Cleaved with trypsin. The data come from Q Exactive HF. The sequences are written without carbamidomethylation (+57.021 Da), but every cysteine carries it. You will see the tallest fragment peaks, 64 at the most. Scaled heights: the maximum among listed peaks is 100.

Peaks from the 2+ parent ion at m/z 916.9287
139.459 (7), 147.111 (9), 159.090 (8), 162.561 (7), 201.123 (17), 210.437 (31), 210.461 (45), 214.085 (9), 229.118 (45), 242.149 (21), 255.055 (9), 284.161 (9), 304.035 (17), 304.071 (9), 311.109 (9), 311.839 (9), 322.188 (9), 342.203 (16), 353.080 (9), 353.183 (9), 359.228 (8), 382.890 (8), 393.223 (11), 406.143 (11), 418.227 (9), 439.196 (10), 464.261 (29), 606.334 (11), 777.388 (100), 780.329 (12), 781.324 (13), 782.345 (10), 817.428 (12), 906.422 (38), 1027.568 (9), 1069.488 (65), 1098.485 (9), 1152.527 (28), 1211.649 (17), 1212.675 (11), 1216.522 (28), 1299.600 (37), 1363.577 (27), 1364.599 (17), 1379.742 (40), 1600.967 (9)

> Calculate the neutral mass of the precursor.
(m/z − 1.00728) × 2 = 1831.843 Da.

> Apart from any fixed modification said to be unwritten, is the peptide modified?
Yes: oxidation on M6.

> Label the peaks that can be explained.
y2 +FR at 322.19 | y3 +A at 393.22 | y4 +A at 464.26 | y7 +PTD at 777.39 | y8 +E at 906.42 | y9 +Y at 1069.49 | y10 +M[+15.9949] at 1216.52 | y11 +F at 1363.58 | b2 +VE at 229.12 | b3 +L at 342.20 | y10-CH4SO at 1152.53 | y11-CH4SO at 1299.60 | a2 at 201.12 | internal LQ at 242.15

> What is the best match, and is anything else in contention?
#1 VELQFM[+15.9949]YEPTDAAFR (very high, 99%)

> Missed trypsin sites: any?
No missed sites.

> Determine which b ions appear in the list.
b2 and b3.

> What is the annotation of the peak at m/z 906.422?
At m/z 906.422: y8, corresponding to the last 8 residues (EPTDAAFR), charge 1+.